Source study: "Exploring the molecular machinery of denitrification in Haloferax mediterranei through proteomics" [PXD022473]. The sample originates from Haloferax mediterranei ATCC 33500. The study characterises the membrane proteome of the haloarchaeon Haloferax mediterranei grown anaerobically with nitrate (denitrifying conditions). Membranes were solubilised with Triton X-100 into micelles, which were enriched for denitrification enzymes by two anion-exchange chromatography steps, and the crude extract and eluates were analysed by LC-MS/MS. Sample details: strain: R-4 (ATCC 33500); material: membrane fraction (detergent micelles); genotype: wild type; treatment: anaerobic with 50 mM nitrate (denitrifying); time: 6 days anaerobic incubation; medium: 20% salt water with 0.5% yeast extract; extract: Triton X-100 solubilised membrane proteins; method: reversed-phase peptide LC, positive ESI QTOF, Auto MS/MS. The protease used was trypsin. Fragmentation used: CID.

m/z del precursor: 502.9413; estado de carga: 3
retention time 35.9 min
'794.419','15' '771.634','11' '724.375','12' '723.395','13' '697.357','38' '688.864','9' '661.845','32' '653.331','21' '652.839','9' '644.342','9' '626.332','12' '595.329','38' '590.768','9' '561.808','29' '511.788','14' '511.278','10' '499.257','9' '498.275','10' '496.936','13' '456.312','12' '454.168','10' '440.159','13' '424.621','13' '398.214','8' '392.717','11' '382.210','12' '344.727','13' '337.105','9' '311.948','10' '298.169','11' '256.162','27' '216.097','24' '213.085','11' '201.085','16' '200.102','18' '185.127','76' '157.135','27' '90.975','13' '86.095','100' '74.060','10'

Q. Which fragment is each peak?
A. immonium T 74.060 | immonium L/I 86.095 | a2 157.135 | b2 185.127 | int. AQ 200.102 | int. AE 201.085 | int. TN 216.097 | b3 256.162 | y5^2 298.169 | prec-18^3 496.936 | y4 498.275 | y9^2 511.278 | y10^2 561.808 | y5 595.329 | y11^2 626.332 | y12-18^2 652.839 | y12-17^2 653.331 | y12^2 661.845 | y13^2 697.357 | y6 723.395 | y7 794.419

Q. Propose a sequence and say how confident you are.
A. IAAETNLAQPHVSR (99%)